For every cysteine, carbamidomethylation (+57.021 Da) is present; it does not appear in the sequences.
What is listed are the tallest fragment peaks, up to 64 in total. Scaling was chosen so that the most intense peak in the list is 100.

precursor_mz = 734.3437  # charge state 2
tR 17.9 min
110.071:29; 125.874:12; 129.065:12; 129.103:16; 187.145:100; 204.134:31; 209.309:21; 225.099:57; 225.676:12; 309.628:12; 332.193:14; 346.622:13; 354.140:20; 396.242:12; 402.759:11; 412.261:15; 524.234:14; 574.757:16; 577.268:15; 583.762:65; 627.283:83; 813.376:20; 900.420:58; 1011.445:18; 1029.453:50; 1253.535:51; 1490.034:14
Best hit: TISHESGEHSAQGK
Conf.: secure
Molecular formula: C59H94N20O24; Explained intensity: 81%; Bonds covered: 7 of 13; Source protein: Endomucin (EMCN, Q9ULC0); Position in protein: 245-258; Protein's organism: Homo sapiens; Measured neutral mass: 1466.673 Da
Fragment matches:
  187.145 a2
  627.283 y12²⁺
  583.762 y11²⁺
  900.420 y9
  225.099 internal SH
  1253.535 y12
  1029.453 y10
  204.134 y2
  110.071 imm(H)
  813.376 y8
  354.140 internal SHE
  1011.445 y10-H2O
  129.103 y1-H2O
  574.757 y11-H2O²⁺
  524.234 b10-H2O²⁺
  332.193 y3

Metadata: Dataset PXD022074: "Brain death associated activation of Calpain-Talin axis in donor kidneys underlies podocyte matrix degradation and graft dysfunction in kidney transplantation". Derived from Homo sapiens. Experimental condition: run type: fraction series; material: kidney cortex biopsy, pooled; fraction: gel slice 12. The protease used was trypsin. MS instrument: Q Exactive HF.